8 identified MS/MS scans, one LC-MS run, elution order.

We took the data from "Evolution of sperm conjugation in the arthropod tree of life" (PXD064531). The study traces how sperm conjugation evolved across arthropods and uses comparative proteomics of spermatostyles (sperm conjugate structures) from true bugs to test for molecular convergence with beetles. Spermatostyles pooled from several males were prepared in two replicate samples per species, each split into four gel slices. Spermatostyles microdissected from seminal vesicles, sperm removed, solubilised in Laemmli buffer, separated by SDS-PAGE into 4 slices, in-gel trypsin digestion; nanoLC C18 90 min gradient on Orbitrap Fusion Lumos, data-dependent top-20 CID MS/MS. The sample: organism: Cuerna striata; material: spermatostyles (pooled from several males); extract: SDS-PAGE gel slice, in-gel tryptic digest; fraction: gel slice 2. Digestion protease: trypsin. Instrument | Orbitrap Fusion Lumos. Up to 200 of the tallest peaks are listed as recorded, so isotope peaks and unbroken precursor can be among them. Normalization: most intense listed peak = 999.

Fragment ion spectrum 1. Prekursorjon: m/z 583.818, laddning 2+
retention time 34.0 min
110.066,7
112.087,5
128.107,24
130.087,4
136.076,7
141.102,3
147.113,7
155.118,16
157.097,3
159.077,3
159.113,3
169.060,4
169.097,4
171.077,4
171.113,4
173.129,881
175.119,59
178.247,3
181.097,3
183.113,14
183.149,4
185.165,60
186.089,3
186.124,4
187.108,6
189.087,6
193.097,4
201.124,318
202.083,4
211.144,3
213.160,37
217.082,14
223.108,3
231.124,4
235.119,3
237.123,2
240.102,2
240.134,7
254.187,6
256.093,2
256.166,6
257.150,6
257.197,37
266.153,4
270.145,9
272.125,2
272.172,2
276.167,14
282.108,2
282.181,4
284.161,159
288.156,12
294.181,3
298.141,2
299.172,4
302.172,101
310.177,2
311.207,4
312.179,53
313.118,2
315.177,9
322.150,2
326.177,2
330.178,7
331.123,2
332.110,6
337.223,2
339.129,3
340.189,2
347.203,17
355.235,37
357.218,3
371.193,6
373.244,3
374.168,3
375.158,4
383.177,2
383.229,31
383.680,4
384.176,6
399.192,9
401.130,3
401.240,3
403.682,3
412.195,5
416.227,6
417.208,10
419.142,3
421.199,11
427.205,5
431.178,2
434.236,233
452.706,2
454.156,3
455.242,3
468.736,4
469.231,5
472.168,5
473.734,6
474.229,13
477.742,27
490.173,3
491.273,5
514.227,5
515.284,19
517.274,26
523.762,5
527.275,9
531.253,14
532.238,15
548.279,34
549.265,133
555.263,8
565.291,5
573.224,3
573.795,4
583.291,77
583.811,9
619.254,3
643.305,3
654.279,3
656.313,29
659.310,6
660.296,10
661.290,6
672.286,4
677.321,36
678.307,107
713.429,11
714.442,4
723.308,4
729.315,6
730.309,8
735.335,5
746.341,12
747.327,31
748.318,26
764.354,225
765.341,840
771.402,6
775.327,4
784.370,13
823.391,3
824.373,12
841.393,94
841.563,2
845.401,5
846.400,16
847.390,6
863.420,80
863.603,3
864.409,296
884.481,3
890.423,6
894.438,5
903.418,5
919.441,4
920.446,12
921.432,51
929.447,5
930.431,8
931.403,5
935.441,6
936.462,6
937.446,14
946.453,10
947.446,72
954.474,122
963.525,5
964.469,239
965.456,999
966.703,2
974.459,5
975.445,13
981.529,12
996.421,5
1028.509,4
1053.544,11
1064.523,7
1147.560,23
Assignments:
  175.119 y1
  312.179 y2
  427.205 y3
  555.263 y4
  656.313 y5
  784.370 y6
  841.393 y7
  421.199 y7++
  954.474 y8
  477.742 y8++
  1053.544 y9
  527.275 y9++
  213.160 b2
  383.680 y6-H2O++
  384.176 y6-NH3++
  824.373 y7-NH3
  412.195 y7-H2O++
  936.462 y8-H2O
  937.446 y8-NH3
  468.736 y8-H2O++
  469.231 y8-NH3++
  185.165 a2
  112.087 immonium R-NH3
Interpretation: IVLGQTQDHR
Reliability: highly likely, 90%
PTMs: none | Share of listed intensity explained: 9% | Protein match: V-type proton ATPase subunit a (g.13598, A0A1B6GVP0)

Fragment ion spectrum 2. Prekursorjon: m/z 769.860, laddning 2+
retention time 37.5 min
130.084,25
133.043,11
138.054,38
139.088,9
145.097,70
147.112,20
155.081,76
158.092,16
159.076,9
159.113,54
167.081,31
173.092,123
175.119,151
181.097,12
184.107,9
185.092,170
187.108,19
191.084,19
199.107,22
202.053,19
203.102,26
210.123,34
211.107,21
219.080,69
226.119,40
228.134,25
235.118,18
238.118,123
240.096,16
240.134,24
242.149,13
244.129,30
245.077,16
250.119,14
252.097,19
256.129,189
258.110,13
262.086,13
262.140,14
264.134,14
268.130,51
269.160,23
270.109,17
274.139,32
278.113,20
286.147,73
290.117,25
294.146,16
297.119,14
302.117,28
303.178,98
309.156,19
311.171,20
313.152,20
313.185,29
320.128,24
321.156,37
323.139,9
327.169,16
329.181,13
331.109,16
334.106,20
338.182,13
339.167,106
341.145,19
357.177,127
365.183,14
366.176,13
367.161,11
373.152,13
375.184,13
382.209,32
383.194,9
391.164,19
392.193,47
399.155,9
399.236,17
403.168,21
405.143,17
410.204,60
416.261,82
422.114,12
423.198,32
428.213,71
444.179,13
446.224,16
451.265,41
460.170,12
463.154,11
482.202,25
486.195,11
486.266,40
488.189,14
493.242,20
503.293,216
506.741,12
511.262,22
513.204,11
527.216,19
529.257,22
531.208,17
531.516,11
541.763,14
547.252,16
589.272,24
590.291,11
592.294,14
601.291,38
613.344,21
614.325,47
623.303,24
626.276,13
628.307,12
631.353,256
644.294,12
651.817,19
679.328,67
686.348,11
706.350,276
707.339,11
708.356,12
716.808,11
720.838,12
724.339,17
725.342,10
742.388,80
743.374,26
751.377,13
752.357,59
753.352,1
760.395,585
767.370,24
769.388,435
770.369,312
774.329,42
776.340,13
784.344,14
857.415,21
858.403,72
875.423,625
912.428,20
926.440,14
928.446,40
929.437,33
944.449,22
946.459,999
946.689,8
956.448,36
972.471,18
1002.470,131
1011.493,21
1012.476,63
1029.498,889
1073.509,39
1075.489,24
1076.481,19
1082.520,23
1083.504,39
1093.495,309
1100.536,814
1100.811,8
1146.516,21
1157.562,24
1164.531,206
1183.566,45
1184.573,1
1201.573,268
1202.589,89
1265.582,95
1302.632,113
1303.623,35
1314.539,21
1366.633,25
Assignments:
  175.119 y1
  303.178 y2
  416.261 y3
  503.293 y4
  631.353 y5
  760.395 y6
  875.423 y7
  946.459 y8
  1093.495 y9
  547.252 y9++
  1164.531 y10
  1265.582 y11
  1366.633 y12
  173.092 b2
  274.139 b3
  375.184 b4
  446.224 b5
  158.092 y1-NH3
  286.147 y2-NH3
  399.236 y3-NH3
  486.266 y4-NH3
  613.344 y5-H2O
  614.325 y5-NH3
  742.388 y6-H2O
  743.374 y6-NH3
  857.415 y7-H2O
  858.403 y7-NH3
  928.446 y8-H2O
  929.437 y8-NH3
  1029.498 y9-CH4SO
  1075.489 y9-H2O
  1100.536 y10-CH4SO
  1146.516 y10-H2O
  1201.573 y11-CH4SO
  1302.632 y12-CH4SO
  155.081 b2-H2O
  256.129 b3-H2O
  357.177 b4-H2O
  428.213 b5-H2O
  145.097 a2
  185.092 int. TT-H2O
  191.084 int. AM(+15.99)-CO
  203.102 int. TT
  219.080 int. AM(+15.99)
  240.096 int. EQ-H2O
  242.149 int. LQ
  245.077 int. DE
  258.110 int. EQ
  290.117 int. AM(+15.99)A
  302.117 int. TAM(+15.99)-H2O
  311.171 int. QSL-H2O
  320.128 int. TAM(+15.99)
  329.181 int. QSL
  334.106 int. M(+15.99)AD
  391.164 int. TAM(+15.99)A
  405.143 int. AM(+15.99)AD
  460.170 int. DEQS
Interpretation: ATTTAM(+15.99)ADEQSLQR
Reliability: almost certain, 99%
PTMs: oxidation on M6 | Share of listed intensity explained: 66% | Protein match: Uncharacterized protein (g.19952, A0A1B6GMB1)

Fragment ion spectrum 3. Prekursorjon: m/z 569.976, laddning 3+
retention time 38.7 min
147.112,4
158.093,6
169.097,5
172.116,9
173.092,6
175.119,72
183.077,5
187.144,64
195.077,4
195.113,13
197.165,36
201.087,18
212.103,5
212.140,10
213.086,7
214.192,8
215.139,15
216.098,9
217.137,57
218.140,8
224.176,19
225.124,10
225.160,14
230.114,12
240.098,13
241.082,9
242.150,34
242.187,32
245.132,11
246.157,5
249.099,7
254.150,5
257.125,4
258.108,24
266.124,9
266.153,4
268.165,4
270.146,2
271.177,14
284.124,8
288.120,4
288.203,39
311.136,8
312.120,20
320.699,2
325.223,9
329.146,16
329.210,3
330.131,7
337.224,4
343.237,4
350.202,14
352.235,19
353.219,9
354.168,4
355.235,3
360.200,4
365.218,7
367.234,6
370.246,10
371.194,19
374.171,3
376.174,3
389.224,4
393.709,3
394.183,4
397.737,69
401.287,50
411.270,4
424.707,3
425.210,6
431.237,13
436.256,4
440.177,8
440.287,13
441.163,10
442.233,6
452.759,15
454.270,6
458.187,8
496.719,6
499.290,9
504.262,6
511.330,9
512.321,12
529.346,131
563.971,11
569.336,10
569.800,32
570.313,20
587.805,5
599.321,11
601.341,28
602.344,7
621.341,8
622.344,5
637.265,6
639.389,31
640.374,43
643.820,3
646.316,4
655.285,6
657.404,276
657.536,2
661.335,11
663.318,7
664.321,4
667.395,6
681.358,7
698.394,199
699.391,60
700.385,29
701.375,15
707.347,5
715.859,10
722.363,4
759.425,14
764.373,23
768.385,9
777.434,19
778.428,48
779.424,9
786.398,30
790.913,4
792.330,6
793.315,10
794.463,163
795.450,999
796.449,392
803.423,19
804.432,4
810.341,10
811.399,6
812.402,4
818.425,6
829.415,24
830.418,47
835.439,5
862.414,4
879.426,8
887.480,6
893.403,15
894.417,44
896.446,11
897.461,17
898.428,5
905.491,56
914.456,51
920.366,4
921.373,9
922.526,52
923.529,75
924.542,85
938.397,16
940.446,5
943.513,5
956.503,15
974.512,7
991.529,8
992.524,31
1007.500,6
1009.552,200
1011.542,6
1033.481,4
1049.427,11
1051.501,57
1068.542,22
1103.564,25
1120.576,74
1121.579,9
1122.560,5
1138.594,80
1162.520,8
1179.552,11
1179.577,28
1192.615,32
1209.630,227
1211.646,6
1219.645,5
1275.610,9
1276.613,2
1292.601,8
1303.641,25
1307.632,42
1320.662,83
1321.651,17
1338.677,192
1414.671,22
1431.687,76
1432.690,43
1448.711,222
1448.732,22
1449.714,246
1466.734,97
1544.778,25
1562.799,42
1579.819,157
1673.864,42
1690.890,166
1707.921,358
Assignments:
  175.119 y1
  288.203 y2
  401.287 y3
  529.346 y4
  657.404 y5
  329.210 y5++
  794.463 y6
  397.737 y6++
  922.526 y7
  1009.552 y8
  1138.594 y9
  1209.630 y10
  1338.677 y11
  1466.734 y12
  1579.819 y13
  242.187 b2
  370.246 b3
  499.290 b4
  786.398 b7
  914.456 b8
  1179.577 b10
  1307.632 b11
  158.093 y1-NH3
  271.177 y2-NH3
  512.321 y4-NH3
  640.374 y5-NH3
  777.434 y6-NH3
  389.224 y6-NH3++
  905.491 y7-NH3
  992.524 y8-NH3
  1120.576 y9-H2O
  1192.615 y10-NH3
  1320.662 y11-H2O
  661.335 y11-NH3++
  1448.732 y12-H2O
  1449.714 y12-NH3
  1562.799 y13-NH3
  224.176 b2-H2O
  225.160 b2-NH3
  352.235 b3-H2O
  353.219 b3-NH3
  681.358 b6-H2O
  768.385 b7-H2O
  896.446 b8-H2O
  214.192 a2
  563.971 p-H2O+++
  1707.921 p
  173.092 int. EA-CO
  183.077 int. EA-H2O
  201.087 int. EA
  216.098 int. SQ
  230.114 int. QE-CO
  240.098 int. QE-H2O
  242.150 int. LQ
  257.125 int. QQ
  258.108 int. QE
  266.124 int. QH
  288.120 int. AES
  311.136 int. QEA-H2O
  312.120 int. EAE-H2O
  329.146 int. QEA
  330.131 int. EAE
  355.235 int. QLL
  371.194 int. LQE
  394.183 int. QHQ
  442.233 int. LQEA
  458.187 int. QEAE
  1121.579 y9-H2O 13C
Interpretation: KLQEAESQHQQLLR
Reliability: almost certain, 99%
PTMs: none | Share of listed intensity explained: 47% | Protein match: Tektin (g.23911, A0A1B6GN08)
Likely co-fragmented peptide: TLKPPAVAGQR, 2+, precursor 569.34. Ions: b2 215.139, b3 343.237, y3 360.200, y4 431.237, b4 440.287, y6 601.341, y7 698.394, y8 795.450

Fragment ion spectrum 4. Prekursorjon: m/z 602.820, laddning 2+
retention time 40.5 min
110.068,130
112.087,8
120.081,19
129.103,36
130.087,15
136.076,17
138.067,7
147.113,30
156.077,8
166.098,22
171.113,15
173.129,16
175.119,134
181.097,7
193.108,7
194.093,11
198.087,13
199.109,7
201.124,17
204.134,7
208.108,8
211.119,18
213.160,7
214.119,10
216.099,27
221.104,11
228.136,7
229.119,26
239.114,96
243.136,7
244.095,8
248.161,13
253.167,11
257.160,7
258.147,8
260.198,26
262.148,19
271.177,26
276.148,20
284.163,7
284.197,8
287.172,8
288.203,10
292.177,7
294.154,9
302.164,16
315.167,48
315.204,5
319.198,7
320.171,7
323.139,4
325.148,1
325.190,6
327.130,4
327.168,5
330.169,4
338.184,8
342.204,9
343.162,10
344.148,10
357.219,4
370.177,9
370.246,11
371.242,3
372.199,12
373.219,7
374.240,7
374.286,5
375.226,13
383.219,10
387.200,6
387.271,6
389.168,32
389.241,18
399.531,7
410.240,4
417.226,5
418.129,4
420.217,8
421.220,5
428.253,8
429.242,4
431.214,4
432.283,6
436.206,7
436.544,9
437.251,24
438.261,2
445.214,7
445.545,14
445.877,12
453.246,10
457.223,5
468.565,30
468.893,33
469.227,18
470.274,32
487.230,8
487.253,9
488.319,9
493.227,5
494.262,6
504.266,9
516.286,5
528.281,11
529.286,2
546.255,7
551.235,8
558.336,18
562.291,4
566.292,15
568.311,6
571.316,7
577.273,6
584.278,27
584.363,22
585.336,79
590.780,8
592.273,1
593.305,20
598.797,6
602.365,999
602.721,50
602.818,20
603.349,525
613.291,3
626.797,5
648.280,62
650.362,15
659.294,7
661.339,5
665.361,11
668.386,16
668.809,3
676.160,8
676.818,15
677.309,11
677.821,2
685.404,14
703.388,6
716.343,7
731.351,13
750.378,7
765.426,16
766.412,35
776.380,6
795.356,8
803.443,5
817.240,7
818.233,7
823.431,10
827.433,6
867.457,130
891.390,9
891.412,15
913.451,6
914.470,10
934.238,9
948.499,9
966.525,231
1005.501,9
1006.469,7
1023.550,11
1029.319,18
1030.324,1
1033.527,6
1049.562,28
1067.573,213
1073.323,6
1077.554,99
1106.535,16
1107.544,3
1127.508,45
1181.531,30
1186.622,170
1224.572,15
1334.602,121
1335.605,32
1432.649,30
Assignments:
  175.119 y1
  437.251 y3
  566.292 y4
  665.361 y5
  766.412 y6
  867.457 y7
  966.525 y8
  1067.573 y9
  239.114 b2
  338.184 b3
  257.160 y2-NH3
  1049.562 y9-H2O
  221.104 b2-H2O
  750.378 b7-H2O
  457.223 b8-H2O++
  211.119 a2
  602.818 p++
  431.214 int. TTVE
  493.227 int. TVEY
  112.087 immonium R-NH3
  136.076 immonium Y
Interpretation: HTVTTVEYVR
Reliability: almost certain, 99%
PTMs: none | Share of listed intensity explained: 21%

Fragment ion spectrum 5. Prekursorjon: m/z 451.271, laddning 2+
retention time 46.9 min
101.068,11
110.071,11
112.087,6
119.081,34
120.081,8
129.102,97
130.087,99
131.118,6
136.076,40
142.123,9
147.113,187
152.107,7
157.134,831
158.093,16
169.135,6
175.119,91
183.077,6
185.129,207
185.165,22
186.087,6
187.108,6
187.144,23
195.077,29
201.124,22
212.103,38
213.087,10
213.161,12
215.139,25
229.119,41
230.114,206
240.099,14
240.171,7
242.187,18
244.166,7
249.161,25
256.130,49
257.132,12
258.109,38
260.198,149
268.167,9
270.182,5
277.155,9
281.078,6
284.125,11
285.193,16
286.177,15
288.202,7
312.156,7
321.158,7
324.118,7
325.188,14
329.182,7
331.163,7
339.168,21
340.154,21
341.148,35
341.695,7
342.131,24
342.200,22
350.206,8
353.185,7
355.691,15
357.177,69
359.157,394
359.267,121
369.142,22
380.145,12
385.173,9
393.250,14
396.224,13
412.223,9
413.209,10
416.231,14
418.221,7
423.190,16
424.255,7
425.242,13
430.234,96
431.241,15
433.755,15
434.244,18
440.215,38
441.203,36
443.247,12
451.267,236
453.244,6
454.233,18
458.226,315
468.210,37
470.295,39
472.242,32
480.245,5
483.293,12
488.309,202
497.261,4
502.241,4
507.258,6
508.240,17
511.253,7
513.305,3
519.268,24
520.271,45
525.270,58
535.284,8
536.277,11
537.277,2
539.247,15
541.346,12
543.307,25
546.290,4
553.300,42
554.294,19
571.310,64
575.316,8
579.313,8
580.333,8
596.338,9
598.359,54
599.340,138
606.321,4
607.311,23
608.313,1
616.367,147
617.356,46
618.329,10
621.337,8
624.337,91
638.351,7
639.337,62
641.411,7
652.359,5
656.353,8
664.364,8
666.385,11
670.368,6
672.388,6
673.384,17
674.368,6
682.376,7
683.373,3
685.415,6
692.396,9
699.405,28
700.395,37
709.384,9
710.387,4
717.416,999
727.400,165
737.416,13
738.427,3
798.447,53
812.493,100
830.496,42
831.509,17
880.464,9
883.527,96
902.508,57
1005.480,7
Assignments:
  147.113 y1
  260.198 y2
  359.267 y3
  488.309 y4
  616.367 y5
  717.416 y6
  830.496 y7
  185.129 b2
  286.177 b3
  129.102 y1-H2O
  130.087 y1-NH3
  242.187 y2-H2O
  470.295 y4-H2O
  598.359 y5-H2O
  599.340 y5-NH3
  699.405 y6-H2O
  700.395 y6-NH3
  350.206 y6-H2O++
  812.493 y7-H2O
  268.167 b3-H2O
  396.224 b4-H2O
  525.270 b5-H2O
  624.337 b6-H2O
  737.416 b7-H2O
  157.134 a2
  185.165 int. VI-CO
  187.144 int. LT-CO
  201.124 int. EV-CO
  212.103 int. TQ-H2O
  213.161 int. VI
  215.139 int. LT
  229.119 int. EV
  230.114 int. TQ
  240.099 int. QE-H2O
  258.109 int. QE
  339.168 int. QEV-H2O
  341.148 int. TQE-H2O
  357.177 int. QEV
  359.157 int. TQE
  458.226 int. TQEV
  472.242 int. LTQE
Interpretation: ALTQEVIK
Reliability: almost certain, 99%
PTMs: none | Share of listed intensity explained: 69%

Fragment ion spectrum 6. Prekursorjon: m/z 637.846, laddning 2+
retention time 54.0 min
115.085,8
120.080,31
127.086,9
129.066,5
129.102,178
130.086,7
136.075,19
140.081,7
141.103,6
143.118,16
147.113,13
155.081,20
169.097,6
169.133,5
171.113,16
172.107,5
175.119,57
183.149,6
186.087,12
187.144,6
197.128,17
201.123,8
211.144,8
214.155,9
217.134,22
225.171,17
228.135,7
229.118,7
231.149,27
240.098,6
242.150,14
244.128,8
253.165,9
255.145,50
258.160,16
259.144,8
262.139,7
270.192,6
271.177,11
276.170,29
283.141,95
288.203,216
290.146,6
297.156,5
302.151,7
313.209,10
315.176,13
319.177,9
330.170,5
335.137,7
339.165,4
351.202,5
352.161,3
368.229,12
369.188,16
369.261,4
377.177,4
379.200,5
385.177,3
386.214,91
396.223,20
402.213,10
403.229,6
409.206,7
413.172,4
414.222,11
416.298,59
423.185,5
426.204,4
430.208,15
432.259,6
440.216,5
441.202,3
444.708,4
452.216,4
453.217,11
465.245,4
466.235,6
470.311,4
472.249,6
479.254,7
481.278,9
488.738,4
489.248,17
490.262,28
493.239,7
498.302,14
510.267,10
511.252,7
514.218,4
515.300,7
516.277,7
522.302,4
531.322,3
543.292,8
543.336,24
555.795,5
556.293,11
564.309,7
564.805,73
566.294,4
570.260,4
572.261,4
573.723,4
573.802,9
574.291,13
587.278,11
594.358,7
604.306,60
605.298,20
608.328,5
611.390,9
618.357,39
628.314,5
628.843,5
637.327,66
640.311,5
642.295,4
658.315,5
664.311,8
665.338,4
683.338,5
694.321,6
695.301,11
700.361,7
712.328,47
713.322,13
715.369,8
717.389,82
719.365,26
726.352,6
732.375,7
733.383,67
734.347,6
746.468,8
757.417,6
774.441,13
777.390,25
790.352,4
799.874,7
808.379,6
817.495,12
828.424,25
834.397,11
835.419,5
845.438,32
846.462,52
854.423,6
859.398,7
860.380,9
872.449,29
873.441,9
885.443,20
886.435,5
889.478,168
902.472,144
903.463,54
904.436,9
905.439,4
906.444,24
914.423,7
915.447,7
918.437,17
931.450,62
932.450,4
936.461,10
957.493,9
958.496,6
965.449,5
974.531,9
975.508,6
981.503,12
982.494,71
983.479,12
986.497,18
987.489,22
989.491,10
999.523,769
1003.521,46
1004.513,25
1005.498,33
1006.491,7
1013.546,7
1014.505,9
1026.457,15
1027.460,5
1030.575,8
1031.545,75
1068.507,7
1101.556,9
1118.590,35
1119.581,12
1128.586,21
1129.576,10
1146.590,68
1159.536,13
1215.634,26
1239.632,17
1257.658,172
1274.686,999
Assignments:
  175.119 y1
  386.214 y3
  664.311 y5
  777.390 y6
  1005.498 y8
  1118.590 y9
  270.192 b2
  369.261 b3
  498.302 b4
  611.390 b5
  889.478 b7
  1003.521 b8
  255.145 y2-NH3
  369.188 y3-NH3
  987.489 y8-H2O
  1101.556 y9-NH3
  253.165 b2-NH3
  481.278 b4-NH3
  594.358 b5-NH3
  757.417 b6-NH3
  872.449 b7-NH3
  986.497 b8-NH3
  470.311 a4
  628.843 p-H2O++
  1274.686 p
  136.075 immonium Y
Interpretation: RLVELYDNPR
Reliability: highly likely, 90%
PTMs: none | Share of listed intensity explained: 30%

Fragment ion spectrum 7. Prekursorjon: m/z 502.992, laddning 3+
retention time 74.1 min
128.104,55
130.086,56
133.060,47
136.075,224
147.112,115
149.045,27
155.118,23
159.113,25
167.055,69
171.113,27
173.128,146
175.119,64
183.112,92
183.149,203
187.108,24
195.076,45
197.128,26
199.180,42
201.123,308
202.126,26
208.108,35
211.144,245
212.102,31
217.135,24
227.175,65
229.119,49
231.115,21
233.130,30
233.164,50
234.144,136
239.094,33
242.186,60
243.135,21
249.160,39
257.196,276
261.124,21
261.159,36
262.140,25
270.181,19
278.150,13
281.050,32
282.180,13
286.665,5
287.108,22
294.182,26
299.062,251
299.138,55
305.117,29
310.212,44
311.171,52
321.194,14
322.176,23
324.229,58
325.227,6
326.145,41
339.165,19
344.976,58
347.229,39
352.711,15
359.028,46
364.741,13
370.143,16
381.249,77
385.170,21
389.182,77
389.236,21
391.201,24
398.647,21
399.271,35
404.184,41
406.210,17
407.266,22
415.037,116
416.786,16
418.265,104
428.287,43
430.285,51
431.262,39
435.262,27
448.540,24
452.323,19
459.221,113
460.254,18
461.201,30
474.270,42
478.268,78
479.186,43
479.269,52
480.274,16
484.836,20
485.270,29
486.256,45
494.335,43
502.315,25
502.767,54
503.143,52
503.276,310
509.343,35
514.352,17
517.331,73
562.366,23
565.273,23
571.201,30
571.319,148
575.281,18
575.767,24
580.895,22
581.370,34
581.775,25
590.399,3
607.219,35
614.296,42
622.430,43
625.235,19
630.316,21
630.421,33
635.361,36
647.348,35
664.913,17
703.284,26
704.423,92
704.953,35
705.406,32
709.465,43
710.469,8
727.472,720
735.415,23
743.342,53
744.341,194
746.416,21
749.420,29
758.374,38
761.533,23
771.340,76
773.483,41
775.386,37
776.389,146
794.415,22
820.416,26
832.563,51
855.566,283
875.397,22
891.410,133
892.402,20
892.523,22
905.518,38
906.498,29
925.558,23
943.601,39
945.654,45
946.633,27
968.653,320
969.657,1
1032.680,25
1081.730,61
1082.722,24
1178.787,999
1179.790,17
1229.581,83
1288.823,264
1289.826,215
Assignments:
  147.112 y1
  234.144 y2
  347.229 y3
  418.265 y4
  517.331 y5
  630.421 y6
  727.472 y7
  855.566 y8
  428.287 y8++
  968.653 y9
  1081.730 y10
  1178.787 y11
  201.123 b2
  130.086 y1-NH3
  709.465 y7-H2O
  580.895 y11-H2O++
  1288.823 y12-H2O
  183.112 b2-H2O
  311.171 b3-H2O
  173.128 a2
  171.113 int. VA
  183.149 int. PI-CO
  199.180 int. II-CO
  211.144 int. PI
  227.175 int. II
  242.186 int. IK
  310.212 int. PLV
  324.229 int. PII
  381.249 int. PLVA
  452.323 int. PIIK
  494.335 int. PLVAL
  202.126 b2 13C
  710.469 y7-H2O 13C
  969.657 y9 13C
  1179.790 y11 13C
  1289.826 y12-H2O 13C
Interpretation: VTQPIIKPLVALSK
Reliability: almost certain, 99%
PTMs: none | Share of listed intensity explained: 47%

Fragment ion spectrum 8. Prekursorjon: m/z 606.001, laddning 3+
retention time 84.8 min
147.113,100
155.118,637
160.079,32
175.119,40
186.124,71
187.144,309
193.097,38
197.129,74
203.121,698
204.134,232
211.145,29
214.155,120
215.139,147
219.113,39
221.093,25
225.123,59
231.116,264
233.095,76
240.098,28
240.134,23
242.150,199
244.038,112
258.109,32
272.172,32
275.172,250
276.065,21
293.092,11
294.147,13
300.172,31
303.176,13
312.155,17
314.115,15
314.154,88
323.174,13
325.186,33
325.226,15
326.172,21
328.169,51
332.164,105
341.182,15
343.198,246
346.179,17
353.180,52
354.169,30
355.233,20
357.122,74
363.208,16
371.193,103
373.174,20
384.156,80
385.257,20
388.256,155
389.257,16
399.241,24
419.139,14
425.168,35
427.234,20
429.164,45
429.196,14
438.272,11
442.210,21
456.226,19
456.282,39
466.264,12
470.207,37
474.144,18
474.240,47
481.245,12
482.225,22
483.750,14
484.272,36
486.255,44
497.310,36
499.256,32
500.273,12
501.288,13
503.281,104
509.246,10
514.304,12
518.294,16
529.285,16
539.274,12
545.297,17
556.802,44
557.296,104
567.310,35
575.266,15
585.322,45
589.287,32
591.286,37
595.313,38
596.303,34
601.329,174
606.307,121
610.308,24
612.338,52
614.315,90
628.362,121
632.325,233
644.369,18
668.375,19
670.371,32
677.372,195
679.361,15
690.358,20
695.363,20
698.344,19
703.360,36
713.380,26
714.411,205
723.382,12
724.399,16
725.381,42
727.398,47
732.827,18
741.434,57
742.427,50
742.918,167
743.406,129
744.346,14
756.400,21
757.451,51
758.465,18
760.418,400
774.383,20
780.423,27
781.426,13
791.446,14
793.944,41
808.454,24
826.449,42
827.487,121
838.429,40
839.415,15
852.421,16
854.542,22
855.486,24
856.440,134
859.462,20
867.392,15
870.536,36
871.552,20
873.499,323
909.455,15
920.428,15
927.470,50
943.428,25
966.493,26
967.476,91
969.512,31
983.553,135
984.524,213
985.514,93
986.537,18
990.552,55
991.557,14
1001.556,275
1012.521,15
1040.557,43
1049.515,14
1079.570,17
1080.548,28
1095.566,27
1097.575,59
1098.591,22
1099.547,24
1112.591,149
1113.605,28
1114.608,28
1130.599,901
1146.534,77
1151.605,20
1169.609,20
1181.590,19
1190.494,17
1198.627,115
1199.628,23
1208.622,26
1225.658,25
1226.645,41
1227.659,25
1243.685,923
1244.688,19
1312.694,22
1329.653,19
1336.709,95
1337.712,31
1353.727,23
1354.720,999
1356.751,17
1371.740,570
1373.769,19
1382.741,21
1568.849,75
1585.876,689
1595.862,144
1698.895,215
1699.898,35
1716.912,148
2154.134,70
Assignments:
  147.113 y1
  204.134 y2
  275.172 y3
  388.256 y4
  503.281 y5
  632.325 y6
  760.418 y7
  873.499 y8
  1001.556 y9
  501.288 y9++
  1130.599 y10
  1243.685 y11
  1371.740 y12
  742.918 y13++
  1585.876 y14
  1716.912 y15
  231.116 b2
  332.164 b3
  186.124 y2-H2O
  486.255 y5-NH3
  614.315 y6-H2O
  855.486 y8-H2O
  983.553 y9-H2O
  984.524 y9-NH3
  1112.591 y10-H2O
  556.802 y10-H2O++
  557.296 y10-NH3++
  1225.658 y11-H2O
  1226.645 y11-NH3
  1353.727 y12-H2O
  1354.720 y12-NH3
  677.372 y12-H2O++
  1568.849 y14-NH3
  1698.895 y15-H2O
  314.154 b3-H2O
  427.234 b4-H2O
  668.375 b6-H2O
  826.449 b15-H2O++
  203.121 a2
  187.144 int. TL-CO
  197.129 int. TL-H2O
  214.155 int. LQ-CO
  215.139 int. TL
  233.095 int. MT
  240.098 int. EQ-H2O
  242.150 int. LQ
  258.109 int. EQ
  325.186 int. TLQ-H2O
  328.169 int. MTL-H2O
  343.198 int. TLQ
  346.179 int. MTL
  353.180 int. QIE-H2O
  355.233 int. LQI
  371.193 int. QIE
  429.196 int. EDIA
  456.282 int. TLQI
  474.240 int. MTLQ
  484.272 int. LQIE
  389.257 y4 13C
  1227.659 y11-NH3 13C
  1244.688 y11 13C
  1699.898 y15-H2O 13C
Interpretation: VMTLQIEQLKEDIAGK
Reliability: almost certain, 99%
PTMs: none | Share of listed intensity explained: 66% | Protein match: Cilia- and flagella-associated protein 58 central coiled coil domain-containing protein (g.34947, A0A1B6ES40)